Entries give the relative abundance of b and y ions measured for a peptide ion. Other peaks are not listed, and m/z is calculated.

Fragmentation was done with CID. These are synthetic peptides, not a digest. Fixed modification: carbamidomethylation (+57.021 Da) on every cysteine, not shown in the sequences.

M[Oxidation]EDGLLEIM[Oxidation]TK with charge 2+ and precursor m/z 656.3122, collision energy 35
> 248.160 <583> <y2>
> 277.085 <1449> <b2>
> 375.707 <61> <y6^2>
> 392.112 <1631> <b3>
> 395.196 <3279> <y3>
> 432.249 <80> <y7^2>
> 449.134 <839> <b4>
> 508.280 <5571> <y4>
> 518.273 <38> <y9^2>
> 562.218 <3286> <b5>
> 582.794 <41> <y10^2>
> 637.323 <8496> <y5>
> 675.302 <2073> <b6>
> 750.407 <10000> <y6>
> 804.344 <2822> <b7>
> 863.491 <1140> <y7>
> 917.428 <1953> <b8>
> 920.512 <3545> <y8>
> 1035.539 <5020> <y9>
> 1064.464 <992> <b9>
> 1164.582 <303> <y10>
> 1165.512 <453> <b10>

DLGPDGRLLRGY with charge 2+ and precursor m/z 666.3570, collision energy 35
> 229.118 <27> <b2>
> 239.103 <34> <y2>
> 286.140 <21> <b3>
> 356.175 <4> <b7^2>
> 383.193 <57> <b4>
> 389.240 <10> <y6^2>
> 395.204 <97> <y3>
> 412.717 <17> <b8^2>
> 417.751 <3228> <y7^2>
> 469.259 <8> <b9^2>
> 475.264 <17> <y8^2>
> 498.219 <57> <b5>
> 508.288 <139> <y4>
> 523.791 <112> <y9^2>
> 547.309 <397> <b10^2>
> 552.301 <368> <y10^2>
> 555.241 <24> <b6>
> 575.820 <225> <b11^2>
> 608.844 <10000> <y11^2>
> 621.372 <249> <y5>
> 711.342 <65> <b7>
> 777.473 <9> <y6>
> 824.426 <51> <b8>
> 834.494 <171> <y7>
> 937.510 <79> <b9>
> 949.521 <9> <y8>
> 1046.574 <4> <y9>
> 1093.611 <1> <b10>
> 1103.596 <2> <y10>
> 1150.633 <1> <b11>

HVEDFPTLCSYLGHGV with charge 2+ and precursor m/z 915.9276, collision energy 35
> 312.167 <354> <y3>
> 366.177 <162> <b3>
> 369.188 <467> <y4>
> 470.232 <27> <b8^2>
> 481.204 <2351> <b4>
> 482.272 <571> <y5>
> 503.245 <5> <y9^2>
> 550.247 <60> <b9^2>
> 553.769 <6> <y10^2>
> 593.763 <108> <b10^2>
> 602.295 <132> <y11^2>
> 628.273 <4148> <b5>
> 645.336 <406> <y6>
> 675.829 <37> <y12^2>
> 725.325 <241> <b6>
> 731.837 <61> <b12^2>
> 732.367 <1137> <y7>
> 733.343 <70> <y13^2>
> 760.348 <103> <b13^2>
> 797.864 <66> <y14^2>
> 826.373 <430> <b7>
> 828.877 <3071> <b14^2>
> 847.398 <309> <y15^2>
> 857.388 <1816> <b15^2>
> 892.398 <2727> <y8>
> 939.457 <1639> <b8>
> 1005.482 <847> <y9>
> 1099.488 <1072> <b9>
> 1106.530 <626> <y10>
> 1186.520 <481> <b10>
> 1203.583 <10000> <y11>
> 1349.583 <1171> <b11>
> 1350.651 <5010> <y12>
> 1462.667 <2727> <b12>
> 1465.678 <1941> <y13>
> 1519.689 <2021> <b13>
> 1594.721 <6519> <y14>
> 1693.789 <769> <y15>